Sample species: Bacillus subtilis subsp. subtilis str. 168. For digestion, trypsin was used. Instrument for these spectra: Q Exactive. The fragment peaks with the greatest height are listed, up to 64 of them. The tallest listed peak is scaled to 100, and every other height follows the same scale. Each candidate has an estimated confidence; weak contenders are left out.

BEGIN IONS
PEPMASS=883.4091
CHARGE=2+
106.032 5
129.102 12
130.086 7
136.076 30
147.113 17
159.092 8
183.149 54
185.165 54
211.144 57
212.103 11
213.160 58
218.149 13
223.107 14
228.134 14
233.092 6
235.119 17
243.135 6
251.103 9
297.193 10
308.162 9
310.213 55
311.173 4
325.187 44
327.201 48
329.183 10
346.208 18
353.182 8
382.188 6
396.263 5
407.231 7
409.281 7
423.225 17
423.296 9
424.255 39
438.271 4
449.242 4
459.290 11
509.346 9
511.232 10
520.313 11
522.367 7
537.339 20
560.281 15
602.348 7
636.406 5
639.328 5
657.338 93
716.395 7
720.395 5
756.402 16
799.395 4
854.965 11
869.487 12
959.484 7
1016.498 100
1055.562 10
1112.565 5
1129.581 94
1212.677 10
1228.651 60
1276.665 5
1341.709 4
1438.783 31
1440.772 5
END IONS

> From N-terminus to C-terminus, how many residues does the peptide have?
Its length is 14 residues.

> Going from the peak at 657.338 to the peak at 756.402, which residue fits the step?
The two peaks differ by 99.064; this matches valine (V), residue mass 99.068.

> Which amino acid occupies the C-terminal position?
Lysine (K)

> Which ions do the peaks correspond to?
y1 = 147.113, y3 = 423.225, y4 = 560.281, y5 = 657.338, y6 = 756.402, y7 = 869.487, y8 = 1055.562, b2 = 251.103, y1-H2O = 129.102, y1-NH3 = 130.086, y5-H2O = 639.328, b2-H2O = 233.092, a2 = 223.107, internal LVP = 310.213, internal PHF = 382.188, internal PHFE = 511.232, immonium Y = 136.076, immonium W = 159.092

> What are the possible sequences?
YSTDDEWLVPHFEK (very high)

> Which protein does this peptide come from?
Uncharacterized protein YyaL (yyaL, P37512), residues 257 to 270.

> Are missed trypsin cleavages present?
Missed sites: 0.